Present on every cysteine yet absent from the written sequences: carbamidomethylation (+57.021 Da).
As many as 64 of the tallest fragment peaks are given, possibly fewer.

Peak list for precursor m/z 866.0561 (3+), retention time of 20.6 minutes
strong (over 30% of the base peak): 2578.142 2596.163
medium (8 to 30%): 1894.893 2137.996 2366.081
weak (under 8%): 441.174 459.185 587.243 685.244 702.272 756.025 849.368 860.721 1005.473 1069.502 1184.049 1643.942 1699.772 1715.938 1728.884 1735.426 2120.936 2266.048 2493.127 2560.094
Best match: DNTQQDPVDTEQQQHQLEWEK (confidence 0.90)
Modifications: none | Precursor error: -0.3 ppm | Explained intensity: 71% | Observed mass: 2595.146 Da | Residues the ladder does not order: D1-N2, P7-K21
Ions assigned:
- 1894.893: y15
- 1005.473: y16^2
- 2137.996: y17
- 1069.502: y17^2
- 2266.048: y18
- 756.025: y18^3
- 1184.049: y19^2
- 459.185: b4
- 587.243: b5
- 702.272: b6
- 2120.936: y17-NH3
- 441.174: b4-H2O
- 685.244: b6-NH3
- 2596.163: precursor

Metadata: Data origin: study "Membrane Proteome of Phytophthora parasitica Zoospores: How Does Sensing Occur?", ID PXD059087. This sample is of Phytophthora nicotianae origin. Experimental condition: material: zoospore flagella membrane fraction; time: zoospore stage; medium: V8 liquid medium, then 2% water agar for 7 days, zoospores released in water; extract: membrane-enriched (Mem-PER), SDS-PAGE gel band in-gel tryptic digest. The digestion used trypsin. Data were collected on timsTOF Pro.